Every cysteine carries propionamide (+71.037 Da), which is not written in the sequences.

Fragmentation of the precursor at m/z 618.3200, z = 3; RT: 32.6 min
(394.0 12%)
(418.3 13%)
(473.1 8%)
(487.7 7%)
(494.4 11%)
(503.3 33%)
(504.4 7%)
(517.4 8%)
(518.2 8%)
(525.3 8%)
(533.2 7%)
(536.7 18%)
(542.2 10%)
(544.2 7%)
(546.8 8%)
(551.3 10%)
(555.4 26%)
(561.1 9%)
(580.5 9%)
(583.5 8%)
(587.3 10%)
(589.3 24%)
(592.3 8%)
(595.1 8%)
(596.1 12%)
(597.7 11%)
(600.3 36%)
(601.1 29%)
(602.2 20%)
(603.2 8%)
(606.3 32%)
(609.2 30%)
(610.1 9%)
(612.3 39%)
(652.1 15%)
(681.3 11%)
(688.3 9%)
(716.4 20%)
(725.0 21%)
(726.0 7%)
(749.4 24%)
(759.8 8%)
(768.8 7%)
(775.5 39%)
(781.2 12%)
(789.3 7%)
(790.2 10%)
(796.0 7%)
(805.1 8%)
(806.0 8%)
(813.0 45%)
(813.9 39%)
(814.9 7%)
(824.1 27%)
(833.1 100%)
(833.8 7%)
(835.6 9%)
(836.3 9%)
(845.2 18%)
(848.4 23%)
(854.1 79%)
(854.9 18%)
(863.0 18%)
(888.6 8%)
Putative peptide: STDTSLKDGLFHEFKK
Estimated confidence: very strong
Other possibilities: none close
Modified residues: none | Calculated mass: 1851.9367 Da | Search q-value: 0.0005 | Protein match: Msx2-interacting protein (Spen, A2ADB0) | Position in protein: 348-363 | Species: Mus musculus | Neutral mass: 1851.938 Da
Identified fragments:
503.3 → y8²⁺
533.2 → y4-H2O
551.3 → y4
561.1 → y9²⁺
587.3 → b6-H2O
612.3 → p-H2O³⁺
652.1 → b12²⁺
681.3 → y11²⁺
688.3 → y5
725.0 → y12²⁺
775.5 → y13²⁺
833.1 → y14²⁺
835.6 → y6
848.4 → b8
854.1 → b15²⁺

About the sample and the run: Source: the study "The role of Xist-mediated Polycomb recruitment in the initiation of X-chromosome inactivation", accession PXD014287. Source organism: Mus musculus. Experimental condition: strain: male embryonic stem cells, Xist-TetOP; material: differentiating embryonic stem cells; treatment: doxycycline (Xist induction); dose: 1.5 µg/ml; time: day 3 of differentiation; medium: LIF withdrawal differentiation medium (DMEM, 10% FBS); extract: Xist ChIRP pull-down, SDS-PAGE separated. Proteins were subjected to digestion with trypsin. The peptides were measured on LTQ Orbitrap Velos. Fragment masses are of low resolution, good to about 0.5 m/z.